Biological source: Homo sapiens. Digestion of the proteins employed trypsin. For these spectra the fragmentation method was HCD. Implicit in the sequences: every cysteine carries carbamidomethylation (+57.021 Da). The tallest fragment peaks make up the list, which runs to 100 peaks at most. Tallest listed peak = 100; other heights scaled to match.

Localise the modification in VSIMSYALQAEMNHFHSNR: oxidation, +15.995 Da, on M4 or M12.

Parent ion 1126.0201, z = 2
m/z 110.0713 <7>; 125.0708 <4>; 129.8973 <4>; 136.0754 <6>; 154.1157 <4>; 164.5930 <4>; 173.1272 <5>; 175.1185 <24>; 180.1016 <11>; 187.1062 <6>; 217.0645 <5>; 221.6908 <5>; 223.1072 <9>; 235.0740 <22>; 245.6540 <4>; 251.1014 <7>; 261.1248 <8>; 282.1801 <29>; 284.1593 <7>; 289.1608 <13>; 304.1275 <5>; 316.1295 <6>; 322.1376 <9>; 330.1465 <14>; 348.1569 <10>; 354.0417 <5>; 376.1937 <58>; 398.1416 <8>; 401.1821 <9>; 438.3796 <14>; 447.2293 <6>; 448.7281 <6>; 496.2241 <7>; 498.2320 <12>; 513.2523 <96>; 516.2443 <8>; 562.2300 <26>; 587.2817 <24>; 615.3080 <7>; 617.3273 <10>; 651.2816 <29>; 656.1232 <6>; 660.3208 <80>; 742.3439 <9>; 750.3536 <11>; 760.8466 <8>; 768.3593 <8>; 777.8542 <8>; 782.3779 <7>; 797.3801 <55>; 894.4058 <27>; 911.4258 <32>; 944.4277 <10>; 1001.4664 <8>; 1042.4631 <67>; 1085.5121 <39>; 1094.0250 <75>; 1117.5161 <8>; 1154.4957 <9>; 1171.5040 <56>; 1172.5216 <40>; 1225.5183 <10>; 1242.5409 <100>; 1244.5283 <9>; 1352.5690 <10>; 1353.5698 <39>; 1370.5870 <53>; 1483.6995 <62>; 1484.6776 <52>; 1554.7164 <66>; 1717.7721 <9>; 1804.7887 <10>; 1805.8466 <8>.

M4 bears the modification, and the peptide is VSIM[+15.9949]SYALQAEMNHFHSNR. Ion evidence (y8 at 1042.4631, y10 at 1242.5409 and y13 at 1554.7164) fits M4, not M12.

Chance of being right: 0.99
Peak identities:
| m/z | ion |
|---|---|
| 110.0713 | immonium H |
| 136.0754 | immonium Y |
| 175.1185 | y1 |
| 187.1062 | b2 |
| 217.0645 | internal M[+15.9949]S-H2O |
| 223.1072 | internal SY-CO |
| 235.0740 | internal M[+15.9949]S |
| 251.1014 | internal SY |
| 261.1248 | internal IM[+15.9949] |
| 282.1801 | b3-H2O |
| 289.1608 | y2 |
| 304.1275 | internal SYA-H2O |
| 322.1376 | internal SYA |
| 330.1465 | internal SIM[+15.9949]-H2O |
| 348.1569 | internal SIM[+15.9949] |
| 376.1937 | y3 |
| 447.2293 | b4 |
| 496.2241 | y4-NH3 |
| 513.2523 | y4 |
| 516.2443 | b5-H2O |
| 660.3208 | y5 |
| 742.3439 | y12++ |
| 750.3536 | b7-H2O |
| 768.3593 | b7 |
| 777.8542 | y13++ |
| 797.3801 | y6 |
| 894.4058 | y7-NH3 |
| 911.4258 | y7 |
| 1042.4631 | y8 |
| 1094.0250 | precursor-CH4SO++ |
| 1117.5161 | precursor-NH3++ |
| 1171.5040 | y9 |
| 1225.5183 | y10-NH3 |
| 1242.5409 | y10 |
| 1353.5698 | y11-NH3 |
| 1370.5870 | y11 |
| 1483.6995 | y12 |
| 1554.7164 | y13 |
| 1717.7721 | y14 |